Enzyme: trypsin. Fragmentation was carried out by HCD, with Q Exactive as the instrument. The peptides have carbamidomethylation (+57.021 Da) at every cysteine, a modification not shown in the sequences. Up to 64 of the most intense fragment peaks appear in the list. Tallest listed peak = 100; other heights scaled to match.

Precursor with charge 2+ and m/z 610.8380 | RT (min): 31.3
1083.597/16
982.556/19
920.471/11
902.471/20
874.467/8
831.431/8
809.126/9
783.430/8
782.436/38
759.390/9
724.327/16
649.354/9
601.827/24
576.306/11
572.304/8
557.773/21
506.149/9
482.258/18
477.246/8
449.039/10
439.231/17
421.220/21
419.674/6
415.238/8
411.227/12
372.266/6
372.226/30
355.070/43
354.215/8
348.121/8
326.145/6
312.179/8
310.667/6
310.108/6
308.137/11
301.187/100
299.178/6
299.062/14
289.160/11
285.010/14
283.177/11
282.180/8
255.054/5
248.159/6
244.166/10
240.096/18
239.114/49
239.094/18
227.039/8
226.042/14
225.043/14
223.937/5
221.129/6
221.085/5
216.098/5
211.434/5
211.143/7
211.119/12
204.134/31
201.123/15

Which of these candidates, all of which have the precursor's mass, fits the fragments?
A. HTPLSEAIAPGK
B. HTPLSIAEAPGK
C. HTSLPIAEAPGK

Choice C, HTSLPIAEAPGK. Matched b and y ions stand at 7 for A, 9 for B and 12 for C.

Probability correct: 99%
Fragment annotation: y2 (204.134); y3 (301.187); y4 (372.226); y6 (572.304); y8 (782.436); y10 (982.556); y11 (1083.597); b2 (239.114); b3 (326.145); b4 (439.231); b6 (649.354); b9 (920.471); y3-H2O (283.177); y4-H2O (354.215); b3-H2O (308.137); b4-H2O (421.220); b8-H2O (831.431); b9-H2O (902.471); a2 (211.119); prec-H2O++ (601.827); int SL (201.123); int LP (211.143); int PIA (282.180); int PIAE (411.227); int PIAEA (482.258)